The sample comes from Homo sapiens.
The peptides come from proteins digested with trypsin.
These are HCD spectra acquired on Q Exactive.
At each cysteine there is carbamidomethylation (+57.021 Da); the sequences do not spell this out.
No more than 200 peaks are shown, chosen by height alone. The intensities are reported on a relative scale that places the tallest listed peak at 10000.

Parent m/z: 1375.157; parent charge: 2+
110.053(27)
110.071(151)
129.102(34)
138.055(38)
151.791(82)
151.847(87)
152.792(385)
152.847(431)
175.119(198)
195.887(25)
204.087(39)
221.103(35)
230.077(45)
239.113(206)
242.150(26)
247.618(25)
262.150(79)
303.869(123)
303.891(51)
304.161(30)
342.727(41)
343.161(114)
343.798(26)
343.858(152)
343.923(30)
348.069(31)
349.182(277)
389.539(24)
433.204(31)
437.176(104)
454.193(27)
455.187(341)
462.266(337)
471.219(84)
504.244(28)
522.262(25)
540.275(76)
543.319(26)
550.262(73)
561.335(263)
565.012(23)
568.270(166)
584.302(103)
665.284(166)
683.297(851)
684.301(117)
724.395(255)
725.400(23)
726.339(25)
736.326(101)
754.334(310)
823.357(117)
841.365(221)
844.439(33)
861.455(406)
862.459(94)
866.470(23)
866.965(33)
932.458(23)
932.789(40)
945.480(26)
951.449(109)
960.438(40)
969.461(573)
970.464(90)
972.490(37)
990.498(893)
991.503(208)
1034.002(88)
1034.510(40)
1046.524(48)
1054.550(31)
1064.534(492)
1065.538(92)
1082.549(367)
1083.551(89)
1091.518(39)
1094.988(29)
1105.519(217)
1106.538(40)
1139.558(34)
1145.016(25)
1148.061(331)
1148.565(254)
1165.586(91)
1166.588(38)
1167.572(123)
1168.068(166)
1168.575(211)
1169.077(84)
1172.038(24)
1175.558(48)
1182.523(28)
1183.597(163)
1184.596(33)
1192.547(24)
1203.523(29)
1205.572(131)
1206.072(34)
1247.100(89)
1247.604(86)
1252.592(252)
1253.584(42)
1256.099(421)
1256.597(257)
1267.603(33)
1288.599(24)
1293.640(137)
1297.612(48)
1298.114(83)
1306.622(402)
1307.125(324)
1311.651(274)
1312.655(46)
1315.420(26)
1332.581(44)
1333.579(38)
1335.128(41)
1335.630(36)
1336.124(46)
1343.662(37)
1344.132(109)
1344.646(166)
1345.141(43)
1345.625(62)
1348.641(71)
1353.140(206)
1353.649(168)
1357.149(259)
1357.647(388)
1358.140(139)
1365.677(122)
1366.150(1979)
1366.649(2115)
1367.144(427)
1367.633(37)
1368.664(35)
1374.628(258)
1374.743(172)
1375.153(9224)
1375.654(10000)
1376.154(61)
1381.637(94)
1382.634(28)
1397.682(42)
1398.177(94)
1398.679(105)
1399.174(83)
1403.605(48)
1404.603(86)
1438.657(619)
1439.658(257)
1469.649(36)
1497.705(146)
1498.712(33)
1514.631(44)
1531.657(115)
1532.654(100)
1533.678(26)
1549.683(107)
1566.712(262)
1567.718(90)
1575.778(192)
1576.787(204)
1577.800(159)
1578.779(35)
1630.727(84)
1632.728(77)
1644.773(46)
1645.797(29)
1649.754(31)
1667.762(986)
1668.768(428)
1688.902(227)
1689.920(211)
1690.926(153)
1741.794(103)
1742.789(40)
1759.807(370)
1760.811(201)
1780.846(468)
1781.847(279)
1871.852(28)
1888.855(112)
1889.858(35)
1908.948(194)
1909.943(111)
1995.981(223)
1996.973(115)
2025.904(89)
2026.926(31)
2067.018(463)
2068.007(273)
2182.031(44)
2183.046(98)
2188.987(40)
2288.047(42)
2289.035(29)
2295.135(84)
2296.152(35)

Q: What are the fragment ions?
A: precursor^2 isotope (1375.654) | precursor^2 (1375.153) | precursor-H2O^2 isotope (1366.649) | precursor-H2O^2 (1366.150) | y14 (1667.762) | y8 (990.498) | b6 (683.297) | y12 (1438.657) | b9 (969.461) | b10-H2O (1064.534) | y15 (1780.846) | y18 (2067.018) | y14 isotope (1668.768) | precursor-H2O^2 2nd isotope (1367.144) | y22^2 (1256.099) | y7 (861.455) | y23^2 (1306.622) | b16 (1759.807) | b10 (1082.549) | b4 (455.187) | y4 (462.266) | y20^2 (1148.061) | y23^2 isotope (1307.125) | b7 (754.334) | y15 isotope (1781.847) | y3 (349.182) | b12 (1311.651) | y18 isotope (2068.007) | y5 (561.335) | y13 (1566.712) | y12 isotope (1439.658) | y22^2 isotope (1256.597) | y6 (724.395) | y20^2 isotope (1148.565) | y10 (1252.592) | y17 (1995.981) | b8 (841.365) | y9 (1105.519) | y8 isotope (991.503) | b2 (239.113) | b16 isotope (1760.811) | y1 (175.119) | y16 (1908.948) | b5 (568.270) | b6-H2O (665.284) | b11 (1183.597) | Imm-H (110.071) | b14 (1497.705) | b12-H2O (1293.640) | y21^2 (1205.572) | b6 isotope (684.301) | b8-H2O (823.357) | y17 isotope (1996.973) | b17 (1888.855) | y16 isotope (1909.943) | b9-H2O (951.449) | y13-NH3 (1549.683) | b4-H2O (437.176) | b16-H2O (1741.794) | b7-H2O (736.326) | y19 isotope (2183.046) | y11 (1381.637) | y7 isotope (862.459) | b10-H2O isotope (1065.538) | b11-H2O (1165.586) | y13 isotope (1567.718) | b9 isotope (970.464) | b18 (2025.904) | b10 isotope (1083.551) | y22-H2O^2 (1247.100) | y18^2 (1034.002) | y22-H2O^2 isotope (1247.604) | y20 (2295.135) | y23-H2O^2 isotope (1298.114) | y2 (262.150) | a5 (540.275) | b5-H2O (550.262) | precursor^2 2nd isotope (1376.154) | y23-H2O^2 (1297.612) | b15 (1644.773) | b12 isotope (1312.655) | y19 (2182.031) | b20 (2288.047) | b19 (2188.987) | y18^2 isotope (1034.510) | b16-H2O isotope (1742.789) | y19^2 (1091.518) | b11-H2O isotope (1166.588) | y8-H2O (972.490) | b17 isotope (1889.858) | b13 (1368.664) | y20 isotope (2296.152) | b2-H2O (221.103) | y21^2 isotope (1206.072) | y20-NH3^2 (1139.558) | b14 isotope (1498.712) | b11 isotope (1184.596) | y14-H2O (1649.754) | a10 (1054.550) | b19^2 (1094.988) | b20 isotope (2289.035) | y11 isotope (1382.634) | y5-H2O (543.319) | a7 (726.339) | b21-NH3^2 (1192.547) | y6 isotope (725.400)

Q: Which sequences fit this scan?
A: HTTDLDASKITQGQ[+0.9840]FDEHYVLSSR
Certainty: 99%

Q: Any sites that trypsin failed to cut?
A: 1, C-terminal to K9.

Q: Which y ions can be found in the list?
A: y1, y2, y3, y4, y5, y6, y7, y8, y9, y10, y11, y12, y13, y14, y15, y16, y17, y18, y19, y20, y21, y22 and y23.